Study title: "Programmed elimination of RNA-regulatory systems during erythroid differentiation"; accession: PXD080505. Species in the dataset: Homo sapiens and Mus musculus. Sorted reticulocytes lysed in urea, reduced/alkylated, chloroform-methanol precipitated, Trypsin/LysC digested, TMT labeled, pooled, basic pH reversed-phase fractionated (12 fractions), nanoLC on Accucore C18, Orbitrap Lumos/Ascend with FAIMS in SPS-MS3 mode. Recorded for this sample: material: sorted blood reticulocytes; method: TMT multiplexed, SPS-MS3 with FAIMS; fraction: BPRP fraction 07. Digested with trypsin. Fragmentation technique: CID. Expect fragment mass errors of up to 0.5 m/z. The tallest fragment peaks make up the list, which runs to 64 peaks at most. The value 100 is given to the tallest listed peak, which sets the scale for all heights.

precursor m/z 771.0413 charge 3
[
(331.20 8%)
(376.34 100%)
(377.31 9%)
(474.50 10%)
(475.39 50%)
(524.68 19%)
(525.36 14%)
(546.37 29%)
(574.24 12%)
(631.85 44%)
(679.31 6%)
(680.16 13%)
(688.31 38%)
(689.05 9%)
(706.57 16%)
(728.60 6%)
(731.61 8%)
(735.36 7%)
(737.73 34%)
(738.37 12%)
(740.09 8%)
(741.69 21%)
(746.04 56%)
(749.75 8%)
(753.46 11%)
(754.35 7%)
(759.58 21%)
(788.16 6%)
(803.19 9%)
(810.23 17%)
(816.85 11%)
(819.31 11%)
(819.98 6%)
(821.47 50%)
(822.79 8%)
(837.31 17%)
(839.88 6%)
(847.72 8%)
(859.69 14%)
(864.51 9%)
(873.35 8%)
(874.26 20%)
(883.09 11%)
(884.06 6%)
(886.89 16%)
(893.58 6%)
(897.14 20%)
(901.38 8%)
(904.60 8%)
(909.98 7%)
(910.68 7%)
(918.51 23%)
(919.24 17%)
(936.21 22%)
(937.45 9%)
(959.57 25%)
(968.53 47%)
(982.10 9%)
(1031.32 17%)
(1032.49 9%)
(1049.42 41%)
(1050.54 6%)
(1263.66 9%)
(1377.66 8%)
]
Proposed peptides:
1) STDSQC(cam)GTVIDVNIDC(cam)AVK(tmt) (0.99)
Molecular formula: C91[13C]4H160N25[15N]O36S2
Monoisotopic mass: 2310.1035 Da
Mass error: -0.6 ppm
Share of listed intensity explained: 60%
Bonds covered: 12 of 18
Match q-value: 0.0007
Observed mass: 2310.102 Da
Order taken from the database: S1-Q5, G7-T8, D11-V12
Identified fragments: y1 376.34 | b14^2+ 746.04 | y5 821.47 | y2 475.39 | b18^2+ 968.53 | y9^2+ 631.85 | b10 1049.42 | y10^2+ 688.31 | y11^2+ 737.73 | y3 546.37 | b18-18^2+ 959.57 | y14^2+ 897.14 | b17^2+ 919.24 | b8 837.31 | y4 706.57 | b10^2+ 525.36 | y13^2+ 816.85 | b8-18 819.31 | y1 M+1 377.31 | b12 1263.66 | b13 1377.66 | b17-18^2+ 909.98 | b6 679.31 | b10 M+1 1050.54